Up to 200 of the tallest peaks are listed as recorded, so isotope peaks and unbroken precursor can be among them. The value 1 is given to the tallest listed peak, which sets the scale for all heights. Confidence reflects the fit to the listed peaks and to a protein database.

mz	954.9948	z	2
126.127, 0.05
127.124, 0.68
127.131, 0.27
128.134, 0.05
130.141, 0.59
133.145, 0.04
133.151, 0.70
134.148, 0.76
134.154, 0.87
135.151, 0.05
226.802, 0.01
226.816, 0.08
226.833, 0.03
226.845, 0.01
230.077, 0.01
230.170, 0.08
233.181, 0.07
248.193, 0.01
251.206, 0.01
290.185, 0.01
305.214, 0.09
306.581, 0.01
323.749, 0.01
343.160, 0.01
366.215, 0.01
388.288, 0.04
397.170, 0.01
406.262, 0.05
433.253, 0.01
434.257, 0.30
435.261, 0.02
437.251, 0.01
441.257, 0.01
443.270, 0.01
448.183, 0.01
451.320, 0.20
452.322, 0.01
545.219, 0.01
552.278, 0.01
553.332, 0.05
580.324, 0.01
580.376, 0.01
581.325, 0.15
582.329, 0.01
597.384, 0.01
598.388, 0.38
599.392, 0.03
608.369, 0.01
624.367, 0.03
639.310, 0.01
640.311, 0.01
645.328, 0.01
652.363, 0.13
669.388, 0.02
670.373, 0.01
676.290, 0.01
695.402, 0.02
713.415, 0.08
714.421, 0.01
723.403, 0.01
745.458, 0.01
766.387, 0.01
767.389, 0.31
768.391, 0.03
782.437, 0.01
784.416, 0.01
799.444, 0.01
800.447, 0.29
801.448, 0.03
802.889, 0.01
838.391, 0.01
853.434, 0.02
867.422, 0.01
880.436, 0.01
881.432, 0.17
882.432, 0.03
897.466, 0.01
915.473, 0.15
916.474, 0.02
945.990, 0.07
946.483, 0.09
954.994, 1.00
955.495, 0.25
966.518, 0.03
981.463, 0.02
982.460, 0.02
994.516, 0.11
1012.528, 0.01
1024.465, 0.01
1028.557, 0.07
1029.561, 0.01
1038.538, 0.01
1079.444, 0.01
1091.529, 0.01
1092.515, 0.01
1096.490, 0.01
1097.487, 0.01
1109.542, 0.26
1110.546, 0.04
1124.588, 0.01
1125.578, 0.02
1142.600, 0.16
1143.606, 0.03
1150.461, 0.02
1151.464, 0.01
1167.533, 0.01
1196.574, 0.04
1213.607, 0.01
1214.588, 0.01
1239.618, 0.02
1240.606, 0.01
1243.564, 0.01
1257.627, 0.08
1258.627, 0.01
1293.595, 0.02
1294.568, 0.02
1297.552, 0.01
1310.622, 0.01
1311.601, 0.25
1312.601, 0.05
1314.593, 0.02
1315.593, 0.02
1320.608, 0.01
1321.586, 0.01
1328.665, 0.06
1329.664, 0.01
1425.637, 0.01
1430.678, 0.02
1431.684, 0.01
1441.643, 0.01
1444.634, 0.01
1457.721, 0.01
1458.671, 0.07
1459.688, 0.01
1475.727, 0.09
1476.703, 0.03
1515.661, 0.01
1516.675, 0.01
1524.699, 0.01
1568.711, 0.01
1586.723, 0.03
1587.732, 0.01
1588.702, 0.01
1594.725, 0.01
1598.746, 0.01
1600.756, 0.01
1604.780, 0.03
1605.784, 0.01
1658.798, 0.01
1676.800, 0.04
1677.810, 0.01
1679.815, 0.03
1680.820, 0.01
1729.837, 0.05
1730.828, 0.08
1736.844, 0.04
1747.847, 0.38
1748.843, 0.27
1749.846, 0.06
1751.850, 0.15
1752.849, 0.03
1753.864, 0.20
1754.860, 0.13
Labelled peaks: 954.994 -> precursor 2+, 134.154 -> tag reporter, 134.148 -> tag reporter, 133.151 -> tag reporter, 127.124 -> tag reporter, 130.141 -> tag reporter, 598.388 -> y2, 767.389 -> b4, 434.257 -> b1, 800.447 -> y4, 127.131 -> tag reporter, 1109.542 -> b7, 955.495 -> precursor 2+ M+1, 1311.601 -> b9, 451.320 -> y1, 881.432 -> b5, 1142.600 -> y7, 915.473 -> y5, 581.325 -> b2, 652.363 -> b3, 994.516 -> b6, 1475.727 -> y10, 305.214 -> intact tag, 713.415 -> y3, 1257.627 -> y8, 945.990 -> precursor-H2O 2+, 1458.671 -> b10, 1028.557 -> y6, 1328.665 -> y9, 128.134 -> tag reporter, 406.262 -> a1, 126.127 -> tag reporter, 553.332 -> a2, 135.151 -> tag reporter, 1312.601 -> b9 M+1, 1110.546 -> b7 M+1, 133.145 -> tag reporter, 1196.574 -> b8, 966.518 -> a6, 599.392 -> y2 M+1, 1143.606 -> y7 M+1, 624.367 -> a3, 768.391 -> b4 M+1, 801.448 -> y4 M+1, 882.432 -> b5 M+1, 853.434 -> a5, 1294.568 -> b9-NH3, 1293.595 -> b9-H2O, 1430.678 -> a10, 916.474 -> y5 M+1, 1125.578 -> y7-NH3, 435.261 -> b1 M+1, 695.402 -> y3-H2O, 1239.618 -> y8-H2O, 1329.664 -> y9 M+1, 1092.515 -> b7-NH3, 782.437 -> y4-H2O, 1124.588 -> y7-H2O, 1258.627 -> y8 M+1, 452.322 -> y1 M+1, 897.466 -> y5-H2O, 1457.721 -> y10-H2O, 582.329 -> b2 M+1, 1240.606 -> y8-NH3, 1091.529 -> b7-H2O, 1441.643 -> b10-NH3, 448.183 -> FADN internal, 1029.561 -> y6 M+1, 580.376 -> y2-H2O, 714.421 -> y3 M+1, 1431.684 -> a10 M+1, 230.077 -> DN internal, 343.160 -> DNL internal
Sequence: [+304.2071]-EFADNLDSDFK[+304.2071]
P(correct): 99%
Modifications: a TMTpro tag on the N-terminus and a TMTpro tag on K11; Molecular formula: C73[13C]14H131N15[15N]4O28; Intensity explained: 79%; Observed mass: 1907.975 Da

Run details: Enzymatic digestion was performed using trypsin. Spectra were acquired on Orbitrap Fusion Lumos.